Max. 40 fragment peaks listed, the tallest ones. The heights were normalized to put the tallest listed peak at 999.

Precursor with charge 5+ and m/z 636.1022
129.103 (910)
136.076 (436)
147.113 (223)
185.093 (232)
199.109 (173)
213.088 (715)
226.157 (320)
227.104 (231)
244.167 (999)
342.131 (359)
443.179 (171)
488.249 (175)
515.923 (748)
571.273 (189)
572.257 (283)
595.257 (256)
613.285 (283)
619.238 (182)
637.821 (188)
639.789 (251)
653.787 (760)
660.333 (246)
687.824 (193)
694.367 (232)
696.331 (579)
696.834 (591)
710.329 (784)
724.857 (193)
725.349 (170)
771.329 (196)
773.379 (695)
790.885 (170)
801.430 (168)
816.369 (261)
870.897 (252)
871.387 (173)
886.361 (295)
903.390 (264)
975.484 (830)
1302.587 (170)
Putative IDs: {"KPEDWDDKEYIPDPEDTKPAGYDDIPK": 0.90}
Mods: none; Theoretical neutral mass: 3175.4510 Da; Share of listed intensity explained: 73%; Bond coverage: 12 of 26; Measured neutral mass: 3175.475 Da; Stretches of unproven order: K1-P2, E3-D6, K8-E9, P12-D13, D16-K18, P19-I25
Peaks accounted for: 129.103 is y1-H2O; 136.076 is Imm-Y; 147.113 is y1; 185.093 is internal PD-CO; 213.088 is internal PD; 226.157 is b2; 227.104 is b4-NH3²⁺; 244.167 is y2; 342.131 is internal PED; 443.179 is internal PEDT; 488.249 is y9²⁺; 515.923 is y14³⁺; 571.273 is internal PEDTK; 572.257 is b9²⁺; 619.238 is internal PAGYDD; 653.787 is b10²⁺; 660.333 is y12²⁺; 710.329 is b11²⁺; 724.857 is y13²⁺; 771.329 is b6; 773.379 is y14²⁺; 816.369 is b13²⁺; 870.897 is y16-NH3²⁺; 886.361 is b7; 975.484 is y9

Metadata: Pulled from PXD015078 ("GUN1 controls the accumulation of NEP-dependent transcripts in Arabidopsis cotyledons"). Species sampled: Arabidopsis thaliana. Recorded for this sample: strain: Col-0; genotype: wild type; material: seedlings (cotyledons); treatment: lincomycin; time: 6 days after sowing; extract: soluble protein fraction. Proteolytic enzyme: trypsin. Acquired on Q Exactive.